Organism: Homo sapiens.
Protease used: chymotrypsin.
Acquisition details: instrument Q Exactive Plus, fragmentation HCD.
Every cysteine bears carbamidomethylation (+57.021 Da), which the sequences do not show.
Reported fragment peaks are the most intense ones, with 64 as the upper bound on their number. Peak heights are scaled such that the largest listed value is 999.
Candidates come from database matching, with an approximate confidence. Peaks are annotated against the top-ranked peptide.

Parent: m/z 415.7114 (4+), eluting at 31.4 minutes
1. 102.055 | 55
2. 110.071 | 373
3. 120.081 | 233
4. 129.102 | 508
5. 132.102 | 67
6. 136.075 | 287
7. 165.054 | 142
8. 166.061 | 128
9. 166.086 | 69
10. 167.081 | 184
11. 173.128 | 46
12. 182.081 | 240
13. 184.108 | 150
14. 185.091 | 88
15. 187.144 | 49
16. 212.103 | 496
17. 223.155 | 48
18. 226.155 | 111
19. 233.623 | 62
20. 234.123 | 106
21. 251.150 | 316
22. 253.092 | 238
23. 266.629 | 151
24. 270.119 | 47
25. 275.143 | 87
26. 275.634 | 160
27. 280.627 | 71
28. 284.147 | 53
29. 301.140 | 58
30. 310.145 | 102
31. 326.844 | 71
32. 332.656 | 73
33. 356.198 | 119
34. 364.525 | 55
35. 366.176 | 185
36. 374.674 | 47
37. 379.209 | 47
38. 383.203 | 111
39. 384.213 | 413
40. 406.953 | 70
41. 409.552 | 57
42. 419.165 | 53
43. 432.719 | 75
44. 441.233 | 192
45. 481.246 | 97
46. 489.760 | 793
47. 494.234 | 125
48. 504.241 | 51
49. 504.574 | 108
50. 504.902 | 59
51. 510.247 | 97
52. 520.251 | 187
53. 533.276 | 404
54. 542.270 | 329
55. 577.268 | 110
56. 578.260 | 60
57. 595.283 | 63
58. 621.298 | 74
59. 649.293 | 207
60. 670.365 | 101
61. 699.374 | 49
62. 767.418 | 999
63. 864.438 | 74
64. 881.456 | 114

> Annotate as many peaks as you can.
166.086 = y1, 379.209 = y3, 542.270 = y4, 670.365 = y5, 767.418 = y6, 384.213 = y6²⁺, 881.456 = y7, 441.233 = y7²⁺, 489.760 = y8²⁺, 326.844 = y8³⁺, 533.276 = y9²⁺, 251.150 = b2, 366.176 = b3, 494.234 = b4, 595.283 = b5, 864.438 = y7-NH3, 432.719 = y7-NH3²⁺, 481.246 = y8-NH3²⁺, 577.268 = b5-H2O, 578.260 = b5-NH3, 332.656 = b6-H2O²⁺, 223.155 = a2, 167.081 = internal SP-H2O, 184.108 = internal PN-CO, 185.091 = internal SP, 212.103 = internal PN, 226.155 = internal PK, 253.092 = internal HD, 110.071 = imm(H), 120.081 = imm(F), 136.075 = imm(Y)

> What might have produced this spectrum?
IHDQTSPNPKYRGF
Confidence: confident

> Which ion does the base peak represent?
m/z 767.418 = y6; the last 6 residues (PKYRGF), charge 1+.

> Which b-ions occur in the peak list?
b2, b3, b4 and b5.

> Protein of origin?
Tricarboxylate transport protein, mitochondrial (SLC25A1, P53007), residues 151 to 164.